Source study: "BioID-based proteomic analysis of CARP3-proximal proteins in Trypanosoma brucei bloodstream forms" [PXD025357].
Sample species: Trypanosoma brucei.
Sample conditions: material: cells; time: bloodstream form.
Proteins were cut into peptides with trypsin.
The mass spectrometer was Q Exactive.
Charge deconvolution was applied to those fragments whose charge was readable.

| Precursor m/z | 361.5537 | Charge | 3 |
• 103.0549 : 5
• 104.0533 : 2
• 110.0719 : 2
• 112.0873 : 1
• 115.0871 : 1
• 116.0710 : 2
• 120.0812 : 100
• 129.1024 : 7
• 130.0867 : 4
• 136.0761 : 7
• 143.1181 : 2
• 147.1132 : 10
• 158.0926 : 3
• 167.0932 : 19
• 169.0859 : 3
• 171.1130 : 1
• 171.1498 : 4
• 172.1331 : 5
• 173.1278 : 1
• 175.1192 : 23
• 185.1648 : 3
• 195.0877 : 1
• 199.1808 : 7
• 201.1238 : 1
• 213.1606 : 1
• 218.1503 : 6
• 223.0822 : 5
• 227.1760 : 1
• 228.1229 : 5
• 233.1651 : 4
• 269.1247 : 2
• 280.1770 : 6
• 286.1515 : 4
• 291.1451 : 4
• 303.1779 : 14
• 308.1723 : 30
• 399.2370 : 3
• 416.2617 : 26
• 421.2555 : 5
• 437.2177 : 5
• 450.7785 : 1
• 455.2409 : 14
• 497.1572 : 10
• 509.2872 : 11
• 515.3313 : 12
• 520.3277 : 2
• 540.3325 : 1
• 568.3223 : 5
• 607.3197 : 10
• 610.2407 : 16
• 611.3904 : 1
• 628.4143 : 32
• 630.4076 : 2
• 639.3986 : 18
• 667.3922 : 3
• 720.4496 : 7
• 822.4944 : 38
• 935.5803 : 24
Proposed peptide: FLH(cam)LVLQR
P(correct): 85%
Alternatives: none
Monoisotopic mass: 1081.6396 Da
Precursor mass error: -0.3 ppm
Cleavages seen: 7 of 7
Interpreted peaks: 110.0719 is Imm-H | 112.0873 is Imm-R-NH3 | 120.0812 is Imm-F | 158.0926 is y1-NH3 | 175.1192 is y1 | 185.1648 is internal LV-CO | 213.1606 is internal LV | 228.1229 is b3++ | 233.1651 is a2 | 280.1770 is internal LH(cam)-CO | 286.1515 is y2-NH3 | 303.1779 is y2 | 308.1723 is internal LH(cam) | 399.2370 is y3-NH3 | 416.2617 is y3 | 421.2555 is internal LH(cam)L | 455.2409 is b3 | 515.3313 is y4 | 520.3277 is internal LH(cam)LV | 540.3325 is a4 | 568.3223 is b4 | 611.3904 is y5-NH3 | 628.4143 is y5 | 639.3986 is a5 | 667.3922 is b5 | 822.4944 is y6 | 935.5803 is y7